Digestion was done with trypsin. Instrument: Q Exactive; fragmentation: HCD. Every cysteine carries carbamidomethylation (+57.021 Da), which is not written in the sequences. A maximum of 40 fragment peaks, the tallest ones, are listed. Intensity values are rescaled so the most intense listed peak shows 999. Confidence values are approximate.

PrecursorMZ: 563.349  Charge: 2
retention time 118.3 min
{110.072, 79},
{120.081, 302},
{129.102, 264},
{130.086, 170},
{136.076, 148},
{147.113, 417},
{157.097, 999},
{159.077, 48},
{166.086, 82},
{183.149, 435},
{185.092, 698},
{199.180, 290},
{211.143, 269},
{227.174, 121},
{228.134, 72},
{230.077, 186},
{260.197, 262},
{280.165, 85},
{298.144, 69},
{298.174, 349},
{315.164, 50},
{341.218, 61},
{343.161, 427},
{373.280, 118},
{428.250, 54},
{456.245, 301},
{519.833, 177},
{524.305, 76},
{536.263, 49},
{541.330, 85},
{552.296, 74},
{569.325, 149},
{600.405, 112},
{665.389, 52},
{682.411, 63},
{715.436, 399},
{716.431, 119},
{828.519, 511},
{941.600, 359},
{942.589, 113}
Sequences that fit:
1. SPLLDNLLLK	99%
Chemical formula: C52H92N12O15
Matched intensity: 81%
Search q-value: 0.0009
Observed mass: 1124.683 Da
Order not shown by the fragments: N6-L7
Marked peaks: 129.102 [y1-H2O]; 130.086 [y1-NH3]; 147.113 [y1]; 157.097 [a2]; 183.149 [internal-PL-CO]; 185.092 [b2]; 199.180 [internal-LL-CO]; 211.143 [internal-PL]; 227.174 [internal-LL]; 228.134 [internal-NL]; 230.077 [internal-DN]; 260.197 [y2]; 280.165 [b3-H2O]; 298.174 [b3]; 341.218 [internal-NLL]; 343.161 [internal-LDN]; 373.280 [y3]; 456.245 [internal-LLDN]; 519.833 [y9++]; 600.405 [y5]; 715.436 [y6]; 828.519 [y7]; 941.600 [y8]